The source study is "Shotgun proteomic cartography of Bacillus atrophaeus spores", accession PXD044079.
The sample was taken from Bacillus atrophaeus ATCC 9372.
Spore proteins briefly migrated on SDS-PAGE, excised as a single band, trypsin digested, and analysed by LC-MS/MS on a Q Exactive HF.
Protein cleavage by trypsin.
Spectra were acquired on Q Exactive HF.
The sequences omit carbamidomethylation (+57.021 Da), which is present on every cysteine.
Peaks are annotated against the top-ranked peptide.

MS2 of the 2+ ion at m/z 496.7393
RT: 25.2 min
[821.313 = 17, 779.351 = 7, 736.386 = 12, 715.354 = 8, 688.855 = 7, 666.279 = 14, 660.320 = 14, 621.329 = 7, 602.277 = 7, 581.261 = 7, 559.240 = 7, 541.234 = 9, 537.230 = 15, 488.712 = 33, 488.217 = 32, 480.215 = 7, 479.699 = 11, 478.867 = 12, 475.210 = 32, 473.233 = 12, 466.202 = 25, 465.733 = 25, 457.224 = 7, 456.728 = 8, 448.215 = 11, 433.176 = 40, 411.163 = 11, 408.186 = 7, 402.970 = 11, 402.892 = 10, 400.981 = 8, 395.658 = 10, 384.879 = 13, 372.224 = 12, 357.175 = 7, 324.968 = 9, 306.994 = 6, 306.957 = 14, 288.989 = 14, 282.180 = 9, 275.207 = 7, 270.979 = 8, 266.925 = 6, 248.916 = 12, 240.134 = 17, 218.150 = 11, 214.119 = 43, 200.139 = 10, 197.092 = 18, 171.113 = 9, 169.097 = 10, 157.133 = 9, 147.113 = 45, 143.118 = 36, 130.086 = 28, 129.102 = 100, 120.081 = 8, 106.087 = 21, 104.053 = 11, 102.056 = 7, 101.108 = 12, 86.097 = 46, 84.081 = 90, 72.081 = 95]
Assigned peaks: 147.113 (y1) | 408.186 (y3) | 537.230 (y4) | 666.279 (y5) | 779.351 (y6) | 214.119 (b2) | 129.102 (y1-H2O) | 130.086 (y1-NH3) | 473.233 (y4-CH4SO) | 602.277 (y5-CH4SO) | 197.092 (b2-NH3) | 488.217 (p-NH3++) | 357.175 (int. NLE) | 72.081 (imm(V)) | 84.081 (imm(K-NH3)) | 86.097 (imm(L/I)) | 101.108 (imm(K)) | 102.056 (imm(E)) | 104.053 (imm(M))
Possible identities:
1. VNLEENM(+15.99)K, 0.99
Calculated monoisotopic mass: 991.4644 Da | Mass error: -0.4 ppm | Explained intensity: 50% | Protein match: 2-cys peroxiredoxin (BATR1942_04875, A0ABM5LVR2) | Protein positions: 27-34 | Measured neutral mass: 991.464 Da | Order not fixed by the main ion series: V1-N2, N6-M7